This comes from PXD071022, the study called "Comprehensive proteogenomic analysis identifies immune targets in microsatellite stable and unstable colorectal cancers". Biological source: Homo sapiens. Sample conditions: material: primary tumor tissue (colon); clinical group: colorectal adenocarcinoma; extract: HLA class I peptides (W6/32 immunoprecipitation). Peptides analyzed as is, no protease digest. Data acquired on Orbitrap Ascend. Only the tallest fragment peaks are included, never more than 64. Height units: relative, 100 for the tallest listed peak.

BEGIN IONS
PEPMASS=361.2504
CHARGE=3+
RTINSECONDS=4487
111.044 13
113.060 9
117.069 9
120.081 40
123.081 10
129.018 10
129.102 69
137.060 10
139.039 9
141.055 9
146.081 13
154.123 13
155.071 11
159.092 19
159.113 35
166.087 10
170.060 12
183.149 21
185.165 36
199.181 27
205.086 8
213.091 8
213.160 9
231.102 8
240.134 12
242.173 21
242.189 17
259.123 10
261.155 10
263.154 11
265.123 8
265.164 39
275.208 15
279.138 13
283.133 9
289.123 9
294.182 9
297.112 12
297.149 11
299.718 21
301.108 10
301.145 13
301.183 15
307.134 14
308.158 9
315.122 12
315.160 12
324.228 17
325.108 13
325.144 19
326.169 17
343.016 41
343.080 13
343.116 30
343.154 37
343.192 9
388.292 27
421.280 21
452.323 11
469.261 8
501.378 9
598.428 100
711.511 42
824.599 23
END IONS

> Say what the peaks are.
y(2) +KK: 275.208
y(3) +L: 388.292
y(4) +I: 501.378
y(5) +P: 598.428
y(5)++: 299.718
y(6) +L: 711.511
y(7) +I: 824.599
y(1)-H2O: 129.102
b(3)-H2O: 240.134
internal-ILP: 324.228
internal-PILK: 452.323

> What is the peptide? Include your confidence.
ASVILPILKK (0.99)

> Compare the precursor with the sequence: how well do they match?
Error +2.1 ppm vs. calculated m/z 361.2496.

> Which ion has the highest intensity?
m/z 598.428 is y(5): the last 5 residues (PILKK), charge 1+.